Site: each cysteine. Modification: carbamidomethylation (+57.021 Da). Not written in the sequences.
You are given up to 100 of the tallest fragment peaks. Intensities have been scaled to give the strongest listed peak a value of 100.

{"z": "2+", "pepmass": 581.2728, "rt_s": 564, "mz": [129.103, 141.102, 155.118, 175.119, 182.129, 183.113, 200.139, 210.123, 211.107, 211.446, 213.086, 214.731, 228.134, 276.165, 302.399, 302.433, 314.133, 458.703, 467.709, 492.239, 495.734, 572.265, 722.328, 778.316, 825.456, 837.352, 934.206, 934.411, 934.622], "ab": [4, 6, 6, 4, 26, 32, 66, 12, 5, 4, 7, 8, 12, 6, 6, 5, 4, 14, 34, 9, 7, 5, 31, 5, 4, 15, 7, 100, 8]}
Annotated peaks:
y8 934.411
a2 200.139
y8++ 467.709
y6 722.328
y7 837.352
y8-H2O++ 458.703
b2 228.134
b2-H2O 210.123
y4 492.239
int(PD) 213.086
y2 276.165
p-H2O++ 572.265
b2-NH3 211.107
int(PDT) 314.133
y1 175.119
Peptide call: QVPDTESETR (secure, 99%)
Modifications: none
Elemental formula: C46H76N14O21
Calculated mass: 1160.5309 Da
Bond coverage: 6 of 9
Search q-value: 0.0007
Protein's organism: Homo sapiens
Precursor neutral mass: 1160.531 Da
Order not shown by the fragments: Q1-V2, T5-E6, S7-E8

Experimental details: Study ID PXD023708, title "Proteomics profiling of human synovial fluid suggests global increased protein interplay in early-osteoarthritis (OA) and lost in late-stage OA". The material is from Homo sapiens. Sample conditions: material: synovial fluid; clinical group: knee osteoarthritis. Digestion of the proteins employed trypsin. Mass spectrometer: Q Exactive HF-X. Fragmentation method: HCD.